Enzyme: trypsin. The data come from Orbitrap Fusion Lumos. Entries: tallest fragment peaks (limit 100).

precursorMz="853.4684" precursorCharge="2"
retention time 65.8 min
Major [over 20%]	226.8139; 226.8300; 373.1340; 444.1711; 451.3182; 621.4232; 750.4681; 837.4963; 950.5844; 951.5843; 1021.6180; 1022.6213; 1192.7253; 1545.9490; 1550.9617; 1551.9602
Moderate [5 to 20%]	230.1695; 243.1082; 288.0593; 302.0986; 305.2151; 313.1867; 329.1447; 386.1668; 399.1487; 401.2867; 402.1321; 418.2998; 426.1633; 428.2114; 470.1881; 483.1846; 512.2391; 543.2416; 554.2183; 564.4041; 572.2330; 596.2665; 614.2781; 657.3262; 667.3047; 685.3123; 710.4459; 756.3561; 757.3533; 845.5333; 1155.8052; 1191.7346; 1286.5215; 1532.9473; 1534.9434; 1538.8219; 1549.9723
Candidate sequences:
- AADDAAGLAISEGLK(+304.21) (confidence 99%)
Modifications: a TMTpro tag on K15
Mass error: +0.2 ppm
Protein: Flagellin (hag, Q6MI33)
Precursor neutral mass: 1704.922 Da
Residues the ladder does not order: A1-D4, A6-G7
Peak assignments: internal-ADD 302.0986 | tag ion 305.2151 | internal-AAGL 313.1867 | b4+ 373.1340 | b5-H2O+ 426.1633 | b5+ 444.1711 | y1+ 451.3182 | b7-H2O+ 554.2183 | y2+ 564.4041 | b7+ 572.2330 | y3+ 621.4232 | b8-H2O+ 667.3047 | b8+ 685.3123 | y4+ 750.4681 | b9+ 756.3561 | y5+ 837.4963 | y6+ 950.5844 | y6+ 13C 951.5843 | y7+ 1021.6180 | y7+ 13C 1022.6213